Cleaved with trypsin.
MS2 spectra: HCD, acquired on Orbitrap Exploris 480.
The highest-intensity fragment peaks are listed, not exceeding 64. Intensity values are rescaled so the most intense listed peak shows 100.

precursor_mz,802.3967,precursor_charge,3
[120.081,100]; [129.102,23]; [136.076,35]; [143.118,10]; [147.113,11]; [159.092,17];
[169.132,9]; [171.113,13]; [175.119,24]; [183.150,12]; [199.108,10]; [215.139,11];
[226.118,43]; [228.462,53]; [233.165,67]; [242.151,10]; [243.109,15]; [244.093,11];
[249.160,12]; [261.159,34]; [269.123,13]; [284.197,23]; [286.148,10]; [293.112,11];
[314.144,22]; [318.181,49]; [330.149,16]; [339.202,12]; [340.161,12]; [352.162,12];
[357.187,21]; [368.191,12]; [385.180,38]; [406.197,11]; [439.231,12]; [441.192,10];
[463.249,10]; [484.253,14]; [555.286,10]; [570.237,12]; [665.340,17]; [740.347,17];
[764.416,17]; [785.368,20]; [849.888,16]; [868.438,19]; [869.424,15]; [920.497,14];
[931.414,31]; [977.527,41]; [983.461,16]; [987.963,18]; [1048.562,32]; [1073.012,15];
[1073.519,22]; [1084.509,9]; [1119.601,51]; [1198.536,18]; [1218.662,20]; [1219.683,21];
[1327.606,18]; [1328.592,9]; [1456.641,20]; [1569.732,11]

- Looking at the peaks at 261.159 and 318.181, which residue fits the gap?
  A residue mass of 57.021, that of glycine (G), matches the observed gap of 57.022.

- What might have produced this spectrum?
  {"FLGLLYELEENTDKAVECYR": "99%"}

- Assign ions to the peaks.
  175.119  y(1)
441.192  y(3)
570.237  y(4)
740.347  y(6)
868.438  y(7)
983.461  y(8)
1084.509  y(9)
1198.536  y(10)
1327.606  y(11)
1456.641  y(12)
1569.732  y(13)
785.368  y(13)^2
849.888  y(14)^2
931.414  y(15)^2
987.963  y(16)^2
1073.012  y(18)^2
261.159  b(2)
318.181  b(3)
233.165  a(2)
143.118  internal LG-CO
171.113  internal LG
244.093  internal EN
284.197  internal LGL
293.112  internal YE
406.197  internal LYE
120.081  imm F
136.076  imm Y
1073.519  y(18)^2 iso1

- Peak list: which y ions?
  y1, y3, y4, y6, y7, y8, y9, y10, y11, y12, y13, y14, y15, y16 and y18.

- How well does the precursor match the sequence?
  The error is +2.6 ppm, given a calculated m/z of 802.3946.

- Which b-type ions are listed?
  b2 and b3.